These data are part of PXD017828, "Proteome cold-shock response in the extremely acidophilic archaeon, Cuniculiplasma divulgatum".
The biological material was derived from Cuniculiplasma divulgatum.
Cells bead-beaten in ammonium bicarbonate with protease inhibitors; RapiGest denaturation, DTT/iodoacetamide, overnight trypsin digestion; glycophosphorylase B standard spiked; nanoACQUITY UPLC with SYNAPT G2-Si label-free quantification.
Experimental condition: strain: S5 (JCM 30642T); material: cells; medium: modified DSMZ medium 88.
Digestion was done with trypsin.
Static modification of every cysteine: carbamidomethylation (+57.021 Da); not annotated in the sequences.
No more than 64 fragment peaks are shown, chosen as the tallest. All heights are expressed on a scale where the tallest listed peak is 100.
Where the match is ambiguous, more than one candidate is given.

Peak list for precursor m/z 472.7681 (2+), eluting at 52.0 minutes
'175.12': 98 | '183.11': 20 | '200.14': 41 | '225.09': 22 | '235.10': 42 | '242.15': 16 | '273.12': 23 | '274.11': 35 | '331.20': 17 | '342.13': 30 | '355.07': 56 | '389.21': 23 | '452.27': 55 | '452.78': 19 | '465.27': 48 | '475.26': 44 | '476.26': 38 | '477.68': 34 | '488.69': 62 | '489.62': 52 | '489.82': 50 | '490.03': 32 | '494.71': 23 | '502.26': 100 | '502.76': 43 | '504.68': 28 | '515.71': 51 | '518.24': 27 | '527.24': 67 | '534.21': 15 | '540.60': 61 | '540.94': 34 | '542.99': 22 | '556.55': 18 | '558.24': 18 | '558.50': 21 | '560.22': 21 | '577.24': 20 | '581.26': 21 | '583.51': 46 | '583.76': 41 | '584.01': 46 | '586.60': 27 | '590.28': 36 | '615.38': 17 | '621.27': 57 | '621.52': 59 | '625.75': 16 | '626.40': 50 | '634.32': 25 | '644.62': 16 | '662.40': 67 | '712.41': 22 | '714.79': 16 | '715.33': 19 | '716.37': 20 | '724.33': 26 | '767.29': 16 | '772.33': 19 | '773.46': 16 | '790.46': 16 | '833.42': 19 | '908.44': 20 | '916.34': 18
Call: GNFPQIIR
Confidence: 90%
Modifications: none; Chemical formula: C43H69N13O11; Calculated mass: 943.5240 Da; Mass error: -2.4 ppm; Matched intensity: 8%; Cleavages seen: 3 of 7
Ions assigned: 175.12 is y1, 626.40 is y5, 773.46 is y6